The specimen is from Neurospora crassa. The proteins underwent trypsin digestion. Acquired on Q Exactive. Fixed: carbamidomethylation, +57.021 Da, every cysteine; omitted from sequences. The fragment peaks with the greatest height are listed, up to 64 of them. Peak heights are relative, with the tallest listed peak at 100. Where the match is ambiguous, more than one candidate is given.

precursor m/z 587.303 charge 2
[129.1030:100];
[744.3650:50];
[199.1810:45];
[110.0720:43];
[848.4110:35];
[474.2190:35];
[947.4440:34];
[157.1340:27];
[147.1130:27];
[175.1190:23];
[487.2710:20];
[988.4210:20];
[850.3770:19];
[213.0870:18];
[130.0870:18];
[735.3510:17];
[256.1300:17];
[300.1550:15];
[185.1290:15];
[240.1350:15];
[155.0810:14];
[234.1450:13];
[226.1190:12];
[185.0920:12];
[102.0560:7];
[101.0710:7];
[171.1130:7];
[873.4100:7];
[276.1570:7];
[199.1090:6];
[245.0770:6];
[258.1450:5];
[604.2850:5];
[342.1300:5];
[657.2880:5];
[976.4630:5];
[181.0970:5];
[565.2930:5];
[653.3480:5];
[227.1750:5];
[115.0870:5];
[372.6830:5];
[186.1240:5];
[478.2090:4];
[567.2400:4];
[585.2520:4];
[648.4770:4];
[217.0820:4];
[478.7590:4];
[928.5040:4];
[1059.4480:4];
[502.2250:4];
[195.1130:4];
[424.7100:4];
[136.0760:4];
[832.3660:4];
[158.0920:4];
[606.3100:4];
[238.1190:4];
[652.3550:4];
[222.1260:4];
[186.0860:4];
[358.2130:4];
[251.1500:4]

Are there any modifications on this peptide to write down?
No modification to report.

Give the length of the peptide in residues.
The peptide has 10 residues.

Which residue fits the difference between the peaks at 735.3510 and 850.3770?
It works out to 115.0260, which fits aspartate (D) (residue mass 115.0269).

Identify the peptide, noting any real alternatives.
IIPDEKDESK
ID confidence: 0.99

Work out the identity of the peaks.
y1 147.1130 | y2 234.1450 | y4 478.2090 | y5 606.3100 | y6 735.3510 | y7 850.3770 | y8(2+) 474.2190 | b2 227.1750 | y1-18 129.1030 | y1-17 130.0870 | y7-18 832.3660 | a2 199.1810 | internal PDE 342.1300 | internal PDEKD 585.2520 | imm(E) 102.0560

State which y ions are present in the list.
y1, y2, y4, y5, y6, y7 and y8.